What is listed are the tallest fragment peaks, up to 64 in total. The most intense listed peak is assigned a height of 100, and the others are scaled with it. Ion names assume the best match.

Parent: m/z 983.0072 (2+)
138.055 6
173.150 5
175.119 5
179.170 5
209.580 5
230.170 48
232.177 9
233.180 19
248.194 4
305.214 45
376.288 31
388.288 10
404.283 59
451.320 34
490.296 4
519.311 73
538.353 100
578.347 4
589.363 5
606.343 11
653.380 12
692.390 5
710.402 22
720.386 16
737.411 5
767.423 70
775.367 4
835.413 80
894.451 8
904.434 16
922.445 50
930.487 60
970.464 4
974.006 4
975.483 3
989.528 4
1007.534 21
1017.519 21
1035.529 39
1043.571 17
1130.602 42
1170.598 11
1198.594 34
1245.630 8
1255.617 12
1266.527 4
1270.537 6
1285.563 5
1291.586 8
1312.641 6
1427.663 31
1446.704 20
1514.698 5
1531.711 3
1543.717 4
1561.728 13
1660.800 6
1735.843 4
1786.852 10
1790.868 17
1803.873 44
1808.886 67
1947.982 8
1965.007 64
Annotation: {"305.214": "intact tag", "376.288": "a1", "404.283": "b1", "451.320": "y1", "519.311": "b2", "538.353": "y2", "578.347": "a3", "606.343": "b3", "653.380": "y3", "692.390": "y4-H2O", "710.402": "y4", "720.386": "b4", "767.423": "y5", "835.413": "b5", "894.451": "a6", "904.434": "b6-H2O", "922.445": "b6", "930.487": "y6", "974.006": "prec-H2O^2", "1007.534": "a7", "1017.519": "b7-H2O", "1035.529": "b7", "1043.571": "y7", "1130.602": "y8", "1170.598": "a8", "1198.594": "b8", "1245.630": "y9", "1255.617": "b9", "1312.641": "b10", "1427.663": "b11", "1446.704": "y11", "1514.698": "b12", "1543.717": "y12-H2O", "1561.728": "y12", "1965.007": "prec"}
Suggested sequence: [+304.2071]-VDSNDSLYGGDSK[+304.2071]
Assignment confidence: 0.99
PTMs: a TMTpro tag on the N-terminus and a TMTpro tag on K13 | Precursor error: +0.7 ppm | Organism: Homo sapiens | Neutral mass: 1964.000 Da | Residues the ladder does not order: none

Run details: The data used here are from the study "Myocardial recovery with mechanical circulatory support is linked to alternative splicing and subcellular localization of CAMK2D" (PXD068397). Sample: Homo sapiens. Digestion of the proteins employed trypsin. Which instrument? Q Exactive HF-X. Charge deconvolution was applied to those fragments whose charge was readable.